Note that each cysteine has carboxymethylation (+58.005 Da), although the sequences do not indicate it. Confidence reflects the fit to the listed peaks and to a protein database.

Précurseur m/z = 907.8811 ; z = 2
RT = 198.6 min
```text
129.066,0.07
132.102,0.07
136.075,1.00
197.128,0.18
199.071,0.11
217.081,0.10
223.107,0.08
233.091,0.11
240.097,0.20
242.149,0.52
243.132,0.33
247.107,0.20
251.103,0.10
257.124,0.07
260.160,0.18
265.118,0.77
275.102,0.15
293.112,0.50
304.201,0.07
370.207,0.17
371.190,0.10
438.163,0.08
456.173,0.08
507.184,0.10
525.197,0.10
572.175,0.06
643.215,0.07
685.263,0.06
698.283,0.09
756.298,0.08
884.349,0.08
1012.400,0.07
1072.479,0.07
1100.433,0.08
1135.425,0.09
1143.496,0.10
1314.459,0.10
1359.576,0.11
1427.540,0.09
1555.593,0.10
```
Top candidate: EYYSEADASHCIQQI, probability 0.99
Calculated mass: 1813.7465 Da; Error: +0.6 ppm; Cleavages seen: 8 of 14; Neutral mass: 1813.748 Da; Cleavage: one end was not made by the enzyme; Order not shown by the fragments: E1-Y2, S4-E5, D7-C11
Fragment ions:
132.102,y1+
136.075,imm(Y)
199.071,internal SE-H2O
217.081,internal SE
223.107,internal YS-CO
233.091,internal YS-H2O
242.149,y2-H2O+
243.132,y2-NH3+
251.103,internal YS
257.124,internal QQ
260.160,y2+
265.118,a2+
275.102,b2-H2O+
293.112,b2+
370.207,y3-H2O+
371.190,y3-NH3+
438.163,b3-H2O+
456.173,b3+
525.197,b4-H2O+
1072.479,y9+
1135.425,b10-H2O+
1143.496,y10+
1314.459,b11+
1359.576,y12+
1427.540,b12+
1555.593,b13+

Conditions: Species listed for the study: Callithrix jacchus and Mus musculus. Recorded for this sample: health: normal; time: adult; extract: postsynaptic density fraction. Protease for the digest: trypsin. Run on Q Exactive HF-X, fragmented with HCD.